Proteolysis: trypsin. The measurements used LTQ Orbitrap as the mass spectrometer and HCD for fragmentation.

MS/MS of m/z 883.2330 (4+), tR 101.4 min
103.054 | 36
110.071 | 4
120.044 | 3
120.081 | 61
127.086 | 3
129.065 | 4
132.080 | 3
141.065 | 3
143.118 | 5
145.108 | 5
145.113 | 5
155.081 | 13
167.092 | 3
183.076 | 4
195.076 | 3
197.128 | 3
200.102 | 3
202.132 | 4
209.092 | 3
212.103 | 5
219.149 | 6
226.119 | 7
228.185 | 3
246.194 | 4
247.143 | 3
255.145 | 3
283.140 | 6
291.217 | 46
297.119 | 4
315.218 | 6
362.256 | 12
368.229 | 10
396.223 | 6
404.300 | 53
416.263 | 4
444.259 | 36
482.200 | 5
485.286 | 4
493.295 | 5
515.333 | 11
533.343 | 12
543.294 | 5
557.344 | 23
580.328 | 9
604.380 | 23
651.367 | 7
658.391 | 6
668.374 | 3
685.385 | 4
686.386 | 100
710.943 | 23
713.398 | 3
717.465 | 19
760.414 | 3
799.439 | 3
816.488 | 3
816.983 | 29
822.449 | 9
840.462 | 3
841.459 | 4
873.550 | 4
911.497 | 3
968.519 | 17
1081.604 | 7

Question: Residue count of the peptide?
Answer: Length: 31 residues.

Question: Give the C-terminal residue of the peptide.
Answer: It is lysine (K).

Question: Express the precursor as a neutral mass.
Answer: With 1.00728 as the proton mass, (m/z − 1.00728) × 4 = 3528.903 Da.

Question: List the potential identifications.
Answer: [iTRAQ4plex]-GLELEPGAGLFVAQAGGADPDK[iTRAQ4plex]FQGVIAELK[iTRAQ4plex]
Probability correct: 99%

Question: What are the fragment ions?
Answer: 120.081 (imm. F); 127.086 (internal PG-CO); 129.065 (internal GA); 155.081 (internal PG); 200.102 (internal AQ); 202.132 (b1); 219.149 (internal FV-CO); 226.119 (internal PGA); 247.143 (internal FV); 283.140 (internal PGAG); 291.217 (y1); 315.218 (b2); 396.223 (internal PGAGL); 404.300 (y2); 416.263 (a3); 444.259 (b3); 485.286 (internal PDK[iTRAQ4plex]); 515.333 (y3-H2O); 533.343 (y3); 543.294 (internal PGAGLF); 557.344 (b4); 604.380 (y4); 658.391 (a5); 668.374 (b5-H2O); 686.386 (b5); 710.943 (y10++); 717.465 (y5); 760.414 (internal PDK[iTRAQ4plex]FQ); 816.983 (y12++); 822.449 (b7-H2O); 840.462 (b7); 873.550 (y7); 911.497 (b8); 968.519 (b9); 1081.604 (b10)

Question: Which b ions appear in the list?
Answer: b1, b2, b3, b4, b5, b7, b8, b9 and b10.

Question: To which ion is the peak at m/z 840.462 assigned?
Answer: m/z 840.462 is identified as b7, representing the first 7 residues (GLELEPG), charge 1+.